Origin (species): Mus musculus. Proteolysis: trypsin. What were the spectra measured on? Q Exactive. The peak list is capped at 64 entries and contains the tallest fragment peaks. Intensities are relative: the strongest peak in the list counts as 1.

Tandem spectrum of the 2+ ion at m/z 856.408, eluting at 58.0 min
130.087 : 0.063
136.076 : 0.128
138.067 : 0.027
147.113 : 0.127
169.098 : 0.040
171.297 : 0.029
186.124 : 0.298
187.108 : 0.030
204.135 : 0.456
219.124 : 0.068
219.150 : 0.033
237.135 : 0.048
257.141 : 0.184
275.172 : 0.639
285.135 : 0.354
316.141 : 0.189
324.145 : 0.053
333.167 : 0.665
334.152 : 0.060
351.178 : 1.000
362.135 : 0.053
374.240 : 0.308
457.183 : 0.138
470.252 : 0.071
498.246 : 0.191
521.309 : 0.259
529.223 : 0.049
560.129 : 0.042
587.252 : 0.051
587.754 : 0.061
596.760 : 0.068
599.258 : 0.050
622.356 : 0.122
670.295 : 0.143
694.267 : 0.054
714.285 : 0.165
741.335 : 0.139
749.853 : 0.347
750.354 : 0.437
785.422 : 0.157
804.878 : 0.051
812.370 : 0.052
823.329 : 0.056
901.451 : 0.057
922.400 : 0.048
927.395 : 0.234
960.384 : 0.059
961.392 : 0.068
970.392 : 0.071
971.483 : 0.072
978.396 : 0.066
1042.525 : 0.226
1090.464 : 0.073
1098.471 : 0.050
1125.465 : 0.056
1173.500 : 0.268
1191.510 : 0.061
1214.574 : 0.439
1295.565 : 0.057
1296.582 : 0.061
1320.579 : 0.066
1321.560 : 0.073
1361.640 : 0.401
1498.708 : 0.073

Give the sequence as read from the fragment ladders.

For precursor m/z 856.408 and charge 2+: neutral mass 1710.801 Da.

y ladder (C-terminus first), start = water + proton (19.018):
y1 147.113: +128.095 = K
y2 204.135: +57.022 = G
y3 275.172: +71.037 = A
y4 374.240: +99.068 = V
y5 521.309: +147.069 = F
y6 622.356: +101.047 = T
y7 785.422: +163.066 = Y
y? 971.483: +186.061 = possibly W, or A + D, or E + G (order not shown)
y? 1042.525: +71.042 = A
y? 1214.574: +172.049 = possibly D + G (order not shown)
y? 1361.640: +147.066 = F
y? 1498.708: +137.068 = H
Between the last y ion and the whole peptide (MH+): 213.10 = possibly N + V (order not shown)

With a proton (1.007) as the starting point, the b ladder from the N-terminus reads:
b? 351.178: +350.171 = a gap that this step does not resolve
b? 498.246: +147.068 = F
b? 670.295: +172.049 = possibly D + G (order not shown)
b? 741.335: +71.040 = A
b? 812.370: +71.035 = A
b? 927.395: +115.025 = D
b? 1090.464: +163.069 = Y
b? 1191.510: +101.046 = T

The steps fix [213.10 Da]HF[172.049 Da]AADYTFVAGK, where a mass stands for residues that they leave open.

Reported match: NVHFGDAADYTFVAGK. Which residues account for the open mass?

NV weighs 213.111, for the gap of 213.10.
GD weighs 172.048, for the gap of 172.049.
The whole peptide comes to 1710.800 Da, against 1710.801 measured.

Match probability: 99%
Peak annotations:
| m/z | ion |
|---|---|
| 130.087 | y1-NH3 |
| 136.076 | imm. Y |
| 147.113 | y1 |
| 186.124 | a2 |
| 187.108 | y2-NH3 |
| 204.135 | y2 |
| 237.135 | int. VH |
| 257.141 | int. HF-CO |
| 275.172 | y3 |
| 285.135 | int. HF |
| 333.167 | b3-H2O |
| 334.152 | b3-NH3 |
| 351.178 | b3 |
| 374.240 | y4 |
| 457.183 | int. HFGD |
| 470.252 | a4 |
| 498.246 | b4 |
| 521.309 | y5 |
| 587.252 | b11-H2O++ |
| 587.754 | b11-H2O++ M+1 |
| 622.356 | y6 |
| 670.295 | b6 |
| 741.335 | b7 |
| 749.853 | y14++ |
| 750.354 | y14++ M+1 |
| 785.422 | y7 |
| 812.370 | b8 |
| 927.395 | b9 |
| 971.483 | y9 |
| 1042.525 | y10 |
| 1090.464 | b10 |
| 1173.500 | b11-H2O |
| 1191.510 | b11 |
| 1214.574 | y12 |
| 1320.579 | b12-H2O |
| 1321.560 | b12-NH3 |
| 1361.640 | y13 |
| 1498.708 | y14 |